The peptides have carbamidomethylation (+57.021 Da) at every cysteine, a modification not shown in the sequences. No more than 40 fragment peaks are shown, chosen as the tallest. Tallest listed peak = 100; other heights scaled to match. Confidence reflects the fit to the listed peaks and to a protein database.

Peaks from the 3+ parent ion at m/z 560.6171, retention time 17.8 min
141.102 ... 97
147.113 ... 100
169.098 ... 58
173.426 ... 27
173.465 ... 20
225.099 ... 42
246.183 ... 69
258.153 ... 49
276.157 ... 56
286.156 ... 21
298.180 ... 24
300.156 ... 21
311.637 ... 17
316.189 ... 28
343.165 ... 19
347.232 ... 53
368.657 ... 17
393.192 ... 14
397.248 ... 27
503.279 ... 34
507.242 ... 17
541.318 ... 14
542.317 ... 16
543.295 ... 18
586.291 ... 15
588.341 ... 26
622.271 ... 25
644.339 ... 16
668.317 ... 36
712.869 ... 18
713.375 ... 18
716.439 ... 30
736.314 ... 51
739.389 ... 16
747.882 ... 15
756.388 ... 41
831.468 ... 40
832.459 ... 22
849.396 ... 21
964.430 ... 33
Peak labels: 147.113 y1+ +K | 246.183 y2+ +V | 588.341 y5+ +NEV | 716.439 y6+ +K | 831.468 y7+ +D | 644.339 y11++ | 712.869 y12++ +H | 756.388 y13++ +S | 169.098 b2+ +[Delta:H(2)C(2)]-AA | 393.192 b4+ +SH | 507.242 b5+ +N | 622.271 b6+ +D | 311.637 b6++ | 736.314 b7+ +N | 368.657 b7++ | 849.396 b8+ +L | 964.430 b9+ +D | 668.317 b12++ +KNE | 286.156 y5-NH3++ | 747.882 y13-NH3++ | 141.102 a2+ | 225.099 SH internal | 343.165 DNL internal | 713.375 y12++ M+1
Putative peptide: [Delta:H(2)C(2)]-AASHNDNLDKNEVVK, probable
Intensity explained: 66%; Bonds covered: 12 of 14; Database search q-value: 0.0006; Source protein: ADP-L-glycero-D-manno-heptose-6-epimerase (hldD, Q8RIA5); Residues: 264-278; Species: Fusobacterium nucleatum; Neutral mass: 1678.829 Da

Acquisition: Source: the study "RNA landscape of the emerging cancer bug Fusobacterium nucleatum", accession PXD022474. The material is from Fusobacterium nucleatum subsp. nucleatum ATCC 23726. Proteins were digested with trypsin. Fragmentation: HCD; instrument: Orbitrap Fusion.